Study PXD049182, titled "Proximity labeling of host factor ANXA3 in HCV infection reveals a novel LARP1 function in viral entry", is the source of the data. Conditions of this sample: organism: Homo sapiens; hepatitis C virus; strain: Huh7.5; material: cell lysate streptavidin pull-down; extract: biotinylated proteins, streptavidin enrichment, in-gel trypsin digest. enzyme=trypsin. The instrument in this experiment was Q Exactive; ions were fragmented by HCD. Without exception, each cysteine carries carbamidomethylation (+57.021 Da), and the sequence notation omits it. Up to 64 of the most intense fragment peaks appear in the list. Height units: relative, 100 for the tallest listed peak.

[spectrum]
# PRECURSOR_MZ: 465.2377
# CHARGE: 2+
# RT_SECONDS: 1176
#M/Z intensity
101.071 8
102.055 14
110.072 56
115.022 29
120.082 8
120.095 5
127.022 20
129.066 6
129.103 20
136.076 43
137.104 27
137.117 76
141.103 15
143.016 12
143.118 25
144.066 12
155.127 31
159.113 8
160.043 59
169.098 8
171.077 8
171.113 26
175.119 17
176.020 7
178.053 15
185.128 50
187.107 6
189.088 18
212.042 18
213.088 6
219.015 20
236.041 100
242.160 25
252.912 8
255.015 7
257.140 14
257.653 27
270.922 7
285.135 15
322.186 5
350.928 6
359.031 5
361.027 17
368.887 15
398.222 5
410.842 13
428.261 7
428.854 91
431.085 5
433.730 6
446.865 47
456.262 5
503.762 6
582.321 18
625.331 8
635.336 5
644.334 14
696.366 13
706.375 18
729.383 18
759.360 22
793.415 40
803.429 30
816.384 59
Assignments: 155.127: y1 +K[+8.0142] | 242.160: y2 +S | 428.261: y4 +SV | 644.334: y6 +SE | 759.360: y7 +D | 816.384: y8 +G | 171.113: b2 +LG | 137.117: y1-H2O | 143.118: a2 | 102.055: Imm-E
Potential peptides:
1. LGDSESVSK[+8.0142], almost certain
Error: +1.7 ppm
Explained intensity: 22%
Bonds covered: 6 of 8
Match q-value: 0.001
Precursor neutral mass: 928.461 Da
Order not fixed by the main ion series: S4-E5, S6-V7